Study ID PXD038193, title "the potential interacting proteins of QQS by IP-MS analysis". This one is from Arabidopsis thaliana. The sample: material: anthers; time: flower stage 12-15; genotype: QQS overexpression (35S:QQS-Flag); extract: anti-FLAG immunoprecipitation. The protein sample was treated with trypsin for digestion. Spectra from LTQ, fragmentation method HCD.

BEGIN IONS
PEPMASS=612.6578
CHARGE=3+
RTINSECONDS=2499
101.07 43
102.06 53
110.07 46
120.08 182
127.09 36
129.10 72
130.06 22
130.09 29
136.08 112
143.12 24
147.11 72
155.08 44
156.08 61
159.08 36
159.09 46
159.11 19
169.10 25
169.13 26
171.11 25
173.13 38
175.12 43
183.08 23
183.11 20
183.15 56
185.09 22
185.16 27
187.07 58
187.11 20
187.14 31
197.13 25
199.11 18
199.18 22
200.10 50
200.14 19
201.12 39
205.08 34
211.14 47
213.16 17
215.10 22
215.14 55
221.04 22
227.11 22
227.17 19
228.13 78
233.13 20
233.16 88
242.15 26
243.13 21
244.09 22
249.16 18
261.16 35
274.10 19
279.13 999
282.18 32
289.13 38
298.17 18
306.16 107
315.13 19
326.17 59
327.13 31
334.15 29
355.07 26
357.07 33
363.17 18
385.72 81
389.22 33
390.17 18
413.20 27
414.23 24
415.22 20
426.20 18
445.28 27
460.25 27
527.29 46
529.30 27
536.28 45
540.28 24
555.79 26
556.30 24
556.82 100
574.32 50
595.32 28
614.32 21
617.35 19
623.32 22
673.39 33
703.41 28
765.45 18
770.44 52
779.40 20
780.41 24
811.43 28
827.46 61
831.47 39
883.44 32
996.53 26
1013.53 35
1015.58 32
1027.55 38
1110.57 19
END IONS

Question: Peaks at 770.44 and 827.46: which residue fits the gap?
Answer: The separation is 57.02, consistent with glycine (G) at residue mass 57.02.

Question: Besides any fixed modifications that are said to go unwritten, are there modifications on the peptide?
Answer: Modifications to report: none.

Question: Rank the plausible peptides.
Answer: FIQAYVTGEGPVENLAK (99%)

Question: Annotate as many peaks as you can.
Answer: 120.08 imm. F | 136.08 imm. Y | 233.16 a2 | 385.72 y7++ | 147.11 y1 | 129.10 y1-H2O | 827.46 y8 | 326.17 int. PVE | 102.06 imm. E | 770.44 y7 | 574.32 y5 | 101.07 imm. Q | 201.12 y2-NH3 | 261.16 b2 | 1013.53 y10 | 673.39 y6 | 389.22 b3 | 130.09 y1-NH3 | 595.32 a5 | 460.25 b4 | 445.28 y4 | 414.23 y8++ | 556.30 y5-H2O | 244.09 int. GEG | 623.32 b5 | 779.40 y15-H2O++ | 200.14 y2-H2O | 363.17 int. QAY

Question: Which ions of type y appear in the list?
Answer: y1, y4, y5, y6, y7, y8 and y10.

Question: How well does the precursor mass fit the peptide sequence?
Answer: Calculated m/z 612.6561 implies an error of +2.8 ppm.

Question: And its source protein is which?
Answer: Chlorophyll a-b binding protein CP26, chloroplastic (LHCB5, Q9XF89), residues 240 to 256; the same sequence is also encoded elsewhere (other genes: 2).